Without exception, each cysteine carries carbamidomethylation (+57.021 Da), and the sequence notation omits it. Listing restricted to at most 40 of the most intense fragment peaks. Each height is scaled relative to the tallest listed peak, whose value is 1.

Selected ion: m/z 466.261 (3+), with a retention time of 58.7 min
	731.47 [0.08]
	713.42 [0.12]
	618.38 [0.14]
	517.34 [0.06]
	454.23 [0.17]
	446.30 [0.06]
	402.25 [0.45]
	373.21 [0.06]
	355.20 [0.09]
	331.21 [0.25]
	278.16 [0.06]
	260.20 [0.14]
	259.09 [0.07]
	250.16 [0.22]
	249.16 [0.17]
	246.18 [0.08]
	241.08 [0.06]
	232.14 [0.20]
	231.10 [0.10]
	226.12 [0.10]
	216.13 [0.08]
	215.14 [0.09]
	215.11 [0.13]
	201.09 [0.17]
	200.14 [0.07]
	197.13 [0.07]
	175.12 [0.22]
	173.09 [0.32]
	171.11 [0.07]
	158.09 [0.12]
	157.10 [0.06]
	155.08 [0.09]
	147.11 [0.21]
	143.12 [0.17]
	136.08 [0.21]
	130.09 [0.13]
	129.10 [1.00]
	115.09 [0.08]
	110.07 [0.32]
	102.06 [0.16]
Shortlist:
1. EEIPSKPQIDIK (probable)
Explained intensity: 31%
Cleavages seen: 4 of 11
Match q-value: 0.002
Species: Staphylococcus aureus
Neutral mass: 1395.761 Da
What each peak is: [(102.06, "a1"), (129.10, "y1-H2O"), (130.09, "y1-NH3"), (147.11, "y1"), (231.10, "a2"), (241.08, "b2-H2O"), (259.09, "b2"), (260.20, "y2"), (713.42, "y6")]

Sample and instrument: Organism: Staphylococcus aureus. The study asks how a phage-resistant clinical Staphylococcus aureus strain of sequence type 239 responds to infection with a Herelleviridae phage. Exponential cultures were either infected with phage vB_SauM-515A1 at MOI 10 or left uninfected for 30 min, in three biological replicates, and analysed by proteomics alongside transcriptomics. Sample details: strain: SA191REV (sequence type 239); material: cells; medium: LB. The peptides come from proteins digested with trypsin. Mass spectrometer: Q Exactive HF.